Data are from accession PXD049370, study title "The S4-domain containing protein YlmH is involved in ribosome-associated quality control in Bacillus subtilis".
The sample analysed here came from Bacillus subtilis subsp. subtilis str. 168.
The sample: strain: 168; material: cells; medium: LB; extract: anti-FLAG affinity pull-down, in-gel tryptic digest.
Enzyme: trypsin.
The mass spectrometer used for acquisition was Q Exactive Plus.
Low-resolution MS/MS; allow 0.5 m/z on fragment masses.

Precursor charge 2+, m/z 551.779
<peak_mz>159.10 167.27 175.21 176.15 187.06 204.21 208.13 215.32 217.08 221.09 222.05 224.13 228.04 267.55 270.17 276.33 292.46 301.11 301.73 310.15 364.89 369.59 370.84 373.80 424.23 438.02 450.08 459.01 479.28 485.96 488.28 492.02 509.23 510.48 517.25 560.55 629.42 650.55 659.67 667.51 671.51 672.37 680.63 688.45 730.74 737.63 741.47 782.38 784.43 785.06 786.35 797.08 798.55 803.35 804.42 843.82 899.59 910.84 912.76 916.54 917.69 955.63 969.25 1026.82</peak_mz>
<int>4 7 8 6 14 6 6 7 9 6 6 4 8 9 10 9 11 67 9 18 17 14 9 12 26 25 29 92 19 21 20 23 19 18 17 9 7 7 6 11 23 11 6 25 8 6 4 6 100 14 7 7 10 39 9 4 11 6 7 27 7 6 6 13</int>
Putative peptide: SVLDQQEQR (99%)
PTMs: none; Molecular formula: C44H75N15O18; Theoretical neutral mass: 1101.5415 Da; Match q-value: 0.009; Source protein: Minor teichoic acid biosynthesis protein GgaA (ggaA, P46917); Organism: Bacillus subtilis; Neutral mass: 1101.543 Da; Order taken from the database: S1-V2, E7-Q8
Peak assignments: 159.10 is a2; 175.21 is y1; 187.06 is b2; 459.01 is y7^2+; 560.55 is y4; 671.51 is b6; 672.37 is b6 M+1; 688.45 is y5; 782.38 is b7-18; 786.35 is y6-17; 803.35 is y6; 804.42 is y6 M+1; 899.59 is y7-17; 916.54 is y7; 917.69 is y7 M+1